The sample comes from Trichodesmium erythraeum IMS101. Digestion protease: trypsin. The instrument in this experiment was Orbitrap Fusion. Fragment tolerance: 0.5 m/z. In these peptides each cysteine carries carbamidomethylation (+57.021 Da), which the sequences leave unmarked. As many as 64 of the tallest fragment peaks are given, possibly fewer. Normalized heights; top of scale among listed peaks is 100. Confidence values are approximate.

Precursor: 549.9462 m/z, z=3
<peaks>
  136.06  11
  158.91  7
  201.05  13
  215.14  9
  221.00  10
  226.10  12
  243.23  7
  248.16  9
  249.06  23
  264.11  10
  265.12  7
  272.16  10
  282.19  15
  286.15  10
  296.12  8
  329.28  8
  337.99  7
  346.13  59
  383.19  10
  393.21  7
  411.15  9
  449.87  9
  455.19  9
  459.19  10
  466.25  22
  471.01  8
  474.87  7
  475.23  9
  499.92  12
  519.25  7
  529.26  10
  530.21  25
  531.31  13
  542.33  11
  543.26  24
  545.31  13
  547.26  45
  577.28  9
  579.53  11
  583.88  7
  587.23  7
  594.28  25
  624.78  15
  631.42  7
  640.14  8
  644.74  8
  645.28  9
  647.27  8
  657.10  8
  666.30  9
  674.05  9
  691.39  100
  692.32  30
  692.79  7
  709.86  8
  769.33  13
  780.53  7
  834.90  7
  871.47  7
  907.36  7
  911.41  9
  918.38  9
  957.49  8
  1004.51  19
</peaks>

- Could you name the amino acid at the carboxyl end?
  Arginine, i.e. R.

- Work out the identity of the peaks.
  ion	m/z
immonium Y	136.06
b2-H2O	248.16
b2-NH3	249.06
b3-NH3 or y5++	346.13
b4-NH3	459.19
y3	466.25
b5-H2O	529.26
b5	547.26
y4-NH3	577.28
y4	594.28
y5	691.39
y5 M+1	692.32
y7	907.36
b9	957.49
y8	1004.51

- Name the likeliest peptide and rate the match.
  QHPIAPPSEPQQYR
Confidence: 0.99
Not ruled out: none close

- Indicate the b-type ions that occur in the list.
  b5 and b9.